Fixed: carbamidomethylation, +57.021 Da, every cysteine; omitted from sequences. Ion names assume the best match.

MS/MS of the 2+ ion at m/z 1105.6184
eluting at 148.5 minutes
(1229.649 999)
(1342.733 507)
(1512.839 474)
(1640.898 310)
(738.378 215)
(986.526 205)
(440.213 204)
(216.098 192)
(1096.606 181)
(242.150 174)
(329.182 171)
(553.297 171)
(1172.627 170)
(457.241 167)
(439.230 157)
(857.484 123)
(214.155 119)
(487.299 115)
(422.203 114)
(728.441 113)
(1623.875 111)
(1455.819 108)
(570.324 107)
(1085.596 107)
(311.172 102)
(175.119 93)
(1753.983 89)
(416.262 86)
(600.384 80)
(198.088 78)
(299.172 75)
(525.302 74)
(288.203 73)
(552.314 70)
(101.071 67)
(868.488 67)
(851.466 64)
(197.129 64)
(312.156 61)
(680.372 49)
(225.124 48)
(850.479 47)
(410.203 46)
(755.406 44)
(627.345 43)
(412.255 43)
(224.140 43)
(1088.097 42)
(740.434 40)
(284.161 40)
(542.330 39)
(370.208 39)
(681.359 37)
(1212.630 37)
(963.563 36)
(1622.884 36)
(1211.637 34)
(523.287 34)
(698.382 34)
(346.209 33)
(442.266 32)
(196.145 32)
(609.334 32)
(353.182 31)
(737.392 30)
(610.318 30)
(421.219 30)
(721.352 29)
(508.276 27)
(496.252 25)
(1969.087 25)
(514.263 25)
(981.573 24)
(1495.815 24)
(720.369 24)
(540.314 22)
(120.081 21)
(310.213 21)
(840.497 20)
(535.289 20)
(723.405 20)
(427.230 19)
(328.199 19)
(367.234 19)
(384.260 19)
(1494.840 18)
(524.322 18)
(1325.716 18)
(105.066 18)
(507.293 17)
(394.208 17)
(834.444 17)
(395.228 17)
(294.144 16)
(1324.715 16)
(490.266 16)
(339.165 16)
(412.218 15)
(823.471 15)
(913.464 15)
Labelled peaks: y1+ 175.12, y2+ 288.20, y3+ 416.26, y4+ 487.30, y5+ 600.38, y6+ 728.44, y7+ 857.48, y8+ 986.53, y9+ 1085.60, y10+ 1172.63, y11+ 1229.65, y12+ 1342.73, y13+ 1455.82, y14+ 1512.84, y15+ 1640.90, y16+ 1753.98, y18+ 1969.09, b2+ 242.15, b3+ 329.18, b4+ 457.24, b5+ 570.32, b6+ 698.38, b7+ 755.41, b8+ 868.49, b9+ 981.57, y11-H2O+ 1211.64, y11-NH3+ 1212.63, y12-H2O+ 1324.72, y12-NH3+ 1325.72, y14-H2O+ 1494.84, y14-NH3+ 1495.82, y15-H2O+ 1622.88, y15-NH3+ 1623.88, b2-H2O+ 224.14, b2-NH3+ 225.12, b3-H2O+ 311.17, b3-NH3+ 312.16, b4-H2O+ 439.23, b4-NH3+ 440.21, b5-H2O+ 552.31, b5-NH3+ 553.30, b6-H2O+ 680.37, b6-NH3+ 681.36, b7-H2O+ 737.39, b7-NH3+ 738.38, b8-H2O+ 850.48, b8-NH3+ 851.47, b9-H2O+ 963.56, a1+ 101.07, a2+ 214.16, a5+ 542.33, a8+ 840.50, precursor-H2O++ 1096.61, int(SQ-H2O) 198.09, int(SQ) 216.10, int(IQG) 299.17, int(QIQ) 370.21, int(IQGL) 412.26, int(QIQG) 427.23, int(LSQI) 442.27
Top candidate: QLSQIQGLIGSVEEQLAQLR [0.99]
Modifications: none
Molecular formula: C95H164N28O32
Explained intensity: 86%
Backbone bonds with an ion: 18 of 19
Measured neutral mass: 2209.222 Da
Order not fixed by the main ion series: Q1-L2

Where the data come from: The sample was sourced from Homo sapiens. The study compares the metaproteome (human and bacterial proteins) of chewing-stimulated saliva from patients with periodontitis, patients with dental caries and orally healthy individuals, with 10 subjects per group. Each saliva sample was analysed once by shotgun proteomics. Saliva lysed in guanidine/TCEP/chloroacetamide, heated, sonicated, digested with LysC and trypsin, C18 Sep-Pak desalted; 2 h nano-LC on 50 cm C18 column, Q Exactive HF, positive mode, top12 DDA HCD. The sample: material: stimulated saliva; extract: LysC and trypsin digest; method: nano-LC C18 reversed phase, Q Exactive HF, top12 DDA HCD. These are HCD spectra.